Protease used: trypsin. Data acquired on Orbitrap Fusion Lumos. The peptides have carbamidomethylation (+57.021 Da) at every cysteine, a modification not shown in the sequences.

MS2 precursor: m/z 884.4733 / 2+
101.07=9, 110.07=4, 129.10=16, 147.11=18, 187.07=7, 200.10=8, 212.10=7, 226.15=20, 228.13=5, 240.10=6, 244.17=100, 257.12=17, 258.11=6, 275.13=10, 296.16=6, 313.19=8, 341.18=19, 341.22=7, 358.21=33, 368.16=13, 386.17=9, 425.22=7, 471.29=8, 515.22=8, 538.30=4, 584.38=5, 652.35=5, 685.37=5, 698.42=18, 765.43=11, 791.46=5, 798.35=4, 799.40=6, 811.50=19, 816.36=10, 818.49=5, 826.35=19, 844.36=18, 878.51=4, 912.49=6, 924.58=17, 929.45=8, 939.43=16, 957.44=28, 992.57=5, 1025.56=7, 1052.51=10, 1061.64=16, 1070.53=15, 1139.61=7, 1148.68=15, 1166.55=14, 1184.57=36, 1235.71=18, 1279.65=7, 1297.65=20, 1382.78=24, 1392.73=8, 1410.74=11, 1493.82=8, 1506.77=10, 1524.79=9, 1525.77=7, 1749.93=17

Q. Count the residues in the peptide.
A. It contains 16 residues.

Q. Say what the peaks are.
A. {"147.11": "y1", "244.17": "y2", "358.21": "y3", "471.29": "y4", "584.38": "y5", "698.42": "y6", "811.50": "y7", "924.58": "y8", "1061.64": "y9", "1148.68": "y10", "1235.71": "y11", "1382.78": "y12", "187.07": "b2", "258.11": "b3", "386.17": "b4", "844.36": "b8", "957.44": "b9", "1070.53": "b10", "1184.57": "b11", "1297.65": "b12", "1410.74": "b13", "1524.79": "b14", "129.10": "y1-H2O", "226.15": "y2-H2O", "341.18": "y3-NH3", "1493.82": "y13-NH3", "240.10": "b3-H2O", "368.16": "b4-H2O", "515.22": "b5-H2O", "826.35": "b8-H2O", "939.43": "b9-H2O", "1052.51": "b10-H2O", "1166.55": "b11-H2O", "1279.65": "b12-H2O", "1392.73": "b13-H2O", "1506.77": "b14-H2O", "816.36": "a8", "929.45": "a9", "200.10": "int. AQ", "212.10": "int. NP", "228.13": "int. IN", "257.12": "int. GAQ", "341.22": "int. LIN", "425.22": "int. SSHL", "101.07": "immonium Q", "110.07": "immonium H"}

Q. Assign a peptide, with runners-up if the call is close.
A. EGAQFSSHLINLLNPK
Match probability: 0.99
Other contenders: -

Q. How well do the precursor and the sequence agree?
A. The calculated m/z is 884.4730, so the error is +0.3 ppm.

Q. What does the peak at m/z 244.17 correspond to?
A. m/z: 244.17 | Ion: y2 | Description: the last 2 residues (PK), charge 1+